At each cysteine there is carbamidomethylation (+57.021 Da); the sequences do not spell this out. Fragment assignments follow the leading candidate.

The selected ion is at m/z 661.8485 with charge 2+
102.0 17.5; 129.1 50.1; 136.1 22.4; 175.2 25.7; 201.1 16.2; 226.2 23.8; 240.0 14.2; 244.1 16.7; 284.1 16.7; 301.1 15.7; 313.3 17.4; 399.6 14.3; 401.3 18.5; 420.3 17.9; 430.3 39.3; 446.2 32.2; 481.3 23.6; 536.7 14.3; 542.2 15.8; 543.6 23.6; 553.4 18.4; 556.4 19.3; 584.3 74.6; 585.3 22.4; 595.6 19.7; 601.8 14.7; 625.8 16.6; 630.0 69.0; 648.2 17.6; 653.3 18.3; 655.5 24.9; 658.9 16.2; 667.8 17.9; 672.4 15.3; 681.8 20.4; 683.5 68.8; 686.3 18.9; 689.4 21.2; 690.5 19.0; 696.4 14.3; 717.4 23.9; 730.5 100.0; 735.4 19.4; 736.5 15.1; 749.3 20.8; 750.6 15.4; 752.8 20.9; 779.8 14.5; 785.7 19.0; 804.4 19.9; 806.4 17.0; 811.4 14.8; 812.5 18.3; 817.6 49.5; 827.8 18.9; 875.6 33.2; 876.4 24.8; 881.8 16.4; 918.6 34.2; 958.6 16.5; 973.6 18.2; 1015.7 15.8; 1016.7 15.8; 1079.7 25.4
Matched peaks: 175.2: y1+; 401.3: y3+; 543.6: y5+; 804.4: y7+; 875.6: y8+; 1079.7: y10+; 244.1: b2+; 301.1: b3+; 226.2: b2-H2O+; 284.1: b3-NH3+; 430.3: b4-H2O+; 420.3: a4+
Likeliest peptide: DKGFANM(ox)AALIR
Probability: 0.99
Modified residues: oxidation on M7
Precursor mass error: +0.9 ppm
Protein: Kinesin heavy chain, putative (TGME49_273560, A0A125YU28)
Organism: Toxoplasma gondii
Order not fixed by the main ion series: D1-K2, N6-M7

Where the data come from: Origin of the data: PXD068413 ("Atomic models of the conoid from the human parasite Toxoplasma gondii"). The biological material was derived from Toxoplasma gondii. For digestion, trypsin was used. Spectra were acquired on Orbitrap Eclipse. Fragment m/z values are accurate only to about 0.5.